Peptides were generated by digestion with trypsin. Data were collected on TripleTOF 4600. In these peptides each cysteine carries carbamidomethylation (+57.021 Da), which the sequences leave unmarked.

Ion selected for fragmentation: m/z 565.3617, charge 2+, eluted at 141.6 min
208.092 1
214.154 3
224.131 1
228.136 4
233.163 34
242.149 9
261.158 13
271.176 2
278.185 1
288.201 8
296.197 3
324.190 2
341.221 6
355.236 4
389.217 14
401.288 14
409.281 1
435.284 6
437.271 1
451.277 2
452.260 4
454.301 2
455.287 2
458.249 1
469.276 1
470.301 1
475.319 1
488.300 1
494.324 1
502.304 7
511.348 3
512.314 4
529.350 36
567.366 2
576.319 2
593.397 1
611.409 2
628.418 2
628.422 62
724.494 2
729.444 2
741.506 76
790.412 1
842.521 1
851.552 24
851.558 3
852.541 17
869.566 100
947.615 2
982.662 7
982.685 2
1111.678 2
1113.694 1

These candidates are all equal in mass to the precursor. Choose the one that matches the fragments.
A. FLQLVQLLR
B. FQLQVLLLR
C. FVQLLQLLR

A fits best.

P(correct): 0.99
Fragment matches:
869.566: y7
741.506: y6
529.350: y4
233.163: a2
852.541: y7-NH3
389.217: b3
401.288: y3
261.158: b2
242.149: LQ internal
288.201: y2
502.304: b4
341.221: QLV internal
435.284: y7++
228.136: VQ internal
512.314: y4-NH3
355.236: LQL internal
214.154: LQ-CO internal
628.418: y5
271.176: y2-NH3
842.521: b7
469.276: QLVQ internal